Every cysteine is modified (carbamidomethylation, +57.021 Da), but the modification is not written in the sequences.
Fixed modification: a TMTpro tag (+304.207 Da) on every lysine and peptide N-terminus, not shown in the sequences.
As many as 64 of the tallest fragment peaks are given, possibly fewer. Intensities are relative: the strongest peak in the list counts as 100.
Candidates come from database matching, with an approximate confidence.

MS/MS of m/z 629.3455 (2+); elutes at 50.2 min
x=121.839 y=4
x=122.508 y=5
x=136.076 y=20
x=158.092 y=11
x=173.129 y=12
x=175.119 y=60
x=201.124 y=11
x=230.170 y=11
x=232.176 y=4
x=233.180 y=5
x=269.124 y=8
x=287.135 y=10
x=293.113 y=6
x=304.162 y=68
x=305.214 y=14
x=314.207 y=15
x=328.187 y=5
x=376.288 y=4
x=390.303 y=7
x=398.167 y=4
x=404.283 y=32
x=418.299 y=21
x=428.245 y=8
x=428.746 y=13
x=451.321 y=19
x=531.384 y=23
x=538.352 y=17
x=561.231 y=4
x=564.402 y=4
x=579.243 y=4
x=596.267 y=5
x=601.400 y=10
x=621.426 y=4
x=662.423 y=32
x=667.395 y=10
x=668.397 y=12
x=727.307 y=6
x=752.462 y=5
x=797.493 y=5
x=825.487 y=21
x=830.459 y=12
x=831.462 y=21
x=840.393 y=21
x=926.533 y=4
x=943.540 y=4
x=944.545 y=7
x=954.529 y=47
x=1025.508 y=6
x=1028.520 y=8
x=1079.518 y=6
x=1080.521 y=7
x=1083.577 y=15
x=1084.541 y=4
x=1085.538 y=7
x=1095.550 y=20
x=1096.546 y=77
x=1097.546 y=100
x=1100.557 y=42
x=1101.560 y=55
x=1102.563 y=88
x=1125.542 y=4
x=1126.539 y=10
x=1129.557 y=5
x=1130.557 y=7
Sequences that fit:
1. ILMYEER	0.99
Chemical formula: C50[13C]7H93N11[15N]2O16S
Precursor mass error: +0.4 ppm
Cleavages seen: 6 of 6
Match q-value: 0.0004
Protein match: Dual specificity mitogen-activated protein kinase kinase 4 (Map2k4, P47809)
Observed mass: 1256.676 Da
Residues whose order the peaks leave open: none
Peak labels: y1 (175.119), y2 (304.162), y4 (596.267), y5 (727.307), y6 (840.393), b1 (418.299), b2 (531.384), b3 (662.423), b4 (825.487), b5 (954.529), b6 (1083.577), y1-NH3 (158.092), y2-NH3 (287.135), y4-NH3 (579.243), a1 (390.303), a4 (797.493), a5 (926.533), imm. Y (136.076), intact tag (305.214)

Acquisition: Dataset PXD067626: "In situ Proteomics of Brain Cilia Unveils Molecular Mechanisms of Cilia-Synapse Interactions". organism=Mus musculus. Conditions of this sample: extract: streptavidin-enriched biotinylated proteins; fraction: fraction 5. Enzyme: trypsin. Which fragmentation method? HCD.